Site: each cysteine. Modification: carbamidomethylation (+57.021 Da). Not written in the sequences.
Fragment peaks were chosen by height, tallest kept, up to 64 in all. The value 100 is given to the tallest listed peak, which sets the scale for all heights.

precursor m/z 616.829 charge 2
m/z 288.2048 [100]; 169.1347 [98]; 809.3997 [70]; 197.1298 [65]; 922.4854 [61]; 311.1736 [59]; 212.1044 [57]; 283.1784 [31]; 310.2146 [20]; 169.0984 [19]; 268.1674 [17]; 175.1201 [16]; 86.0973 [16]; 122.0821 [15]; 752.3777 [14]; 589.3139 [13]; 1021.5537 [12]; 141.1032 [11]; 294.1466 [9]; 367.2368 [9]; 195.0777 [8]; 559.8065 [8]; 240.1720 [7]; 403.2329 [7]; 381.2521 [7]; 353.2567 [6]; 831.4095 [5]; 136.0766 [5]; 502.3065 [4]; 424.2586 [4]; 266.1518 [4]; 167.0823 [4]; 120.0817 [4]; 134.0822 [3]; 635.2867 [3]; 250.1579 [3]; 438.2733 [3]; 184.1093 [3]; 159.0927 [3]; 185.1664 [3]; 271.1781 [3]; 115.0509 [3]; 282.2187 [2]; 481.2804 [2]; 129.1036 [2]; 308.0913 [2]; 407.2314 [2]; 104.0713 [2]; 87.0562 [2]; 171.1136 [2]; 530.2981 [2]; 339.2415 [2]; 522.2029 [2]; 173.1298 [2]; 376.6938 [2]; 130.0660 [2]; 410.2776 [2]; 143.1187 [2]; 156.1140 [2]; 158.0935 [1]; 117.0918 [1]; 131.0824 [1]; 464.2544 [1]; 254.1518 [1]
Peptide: (carb)-APVLGYWDIR (moderate)
Fragment annotation:
- L/I immonium, 86.0973
- a1, 87.0562
- b1, 115.0509
- Y immonium, 136.0766
- int(LG-CO), 143.1187
- y1-NH3, 158.0935
- W immonium, 159.0927
- int(PV-CO), 169.1347
- int(LG), 171.1136
- y1, 175.1201
- a2, 184.1093
- int(PV), 197.1298
- b2, 212.1044
- y2-NH3, 271.1781
- a3, 283.1784
- y2, 288.2048
- int(PVL), 310.2146
- b3, 311.1736
- int(PVLG), 367.2368
- y5++, 376.6938
- y3, 403.2329
- b4, 424.2586
- b5, 481.2804
- int(GYWD), 522.2029
- int(PVLGY), 530.2981
- y9++, 559.8065
- y4, 589.3139
- y5, 752.3777
- y6, 809.3997
- y7, 922.4854
- y8, 1021.5537

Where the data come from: Species in the dataset: Ixodes scapularis and Oryctolagus cuniculus. Recorded for this sample: extract: urea protein extract, trypsin digest. Digested with trypsin. Data acquired on Q Exactive HF.